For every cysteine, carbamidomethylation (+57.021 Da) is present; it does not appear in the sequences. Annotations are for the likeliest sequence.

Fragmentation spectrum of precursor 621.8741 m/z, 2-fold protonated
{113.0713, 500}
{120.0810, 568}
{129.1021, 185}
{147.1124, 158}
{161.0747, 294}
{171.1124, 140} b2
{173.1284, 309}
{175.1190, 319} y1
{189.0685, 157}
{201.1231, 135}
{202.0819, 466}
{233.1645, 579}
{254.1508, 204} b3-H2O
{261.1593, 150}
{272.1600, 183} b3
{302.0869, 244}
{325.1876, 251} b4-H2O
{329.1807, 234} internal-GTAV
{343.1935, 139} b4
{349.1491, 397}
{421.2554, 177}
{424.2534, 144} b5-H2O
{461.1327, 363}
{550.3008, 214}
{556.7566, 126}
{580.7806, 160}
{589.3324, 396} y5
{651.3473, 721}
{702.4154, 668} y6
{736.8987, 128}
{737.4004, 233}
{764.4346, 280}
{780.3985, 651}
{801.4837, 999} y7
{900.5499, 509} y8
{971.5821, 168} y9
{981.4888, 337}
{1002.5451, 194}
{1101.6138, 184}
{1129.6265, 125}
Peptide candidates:
* IGTAVVLTAIER [99%]
Modifications: none; Error: -0.6 ppm; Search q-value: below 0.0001; Precursor neutral mass: 1241.734 Da; Order not shown by the fragments: I1-G2, T8-E11

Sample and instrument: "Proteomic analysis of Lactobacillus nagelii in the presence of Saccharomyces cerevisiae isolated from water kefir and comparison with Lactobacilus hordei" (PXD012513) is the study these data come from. Conditions of this sample: organism: Liquorilactobacillus hordei; strain: TMW 1.1822; material: whole culture cells; treatment: none (single culture); time: 10 hour; medium: water kefir medium. Digestion enzyme: trypsin. MS instrument: Q Exactive HF | fragmentation: HCD.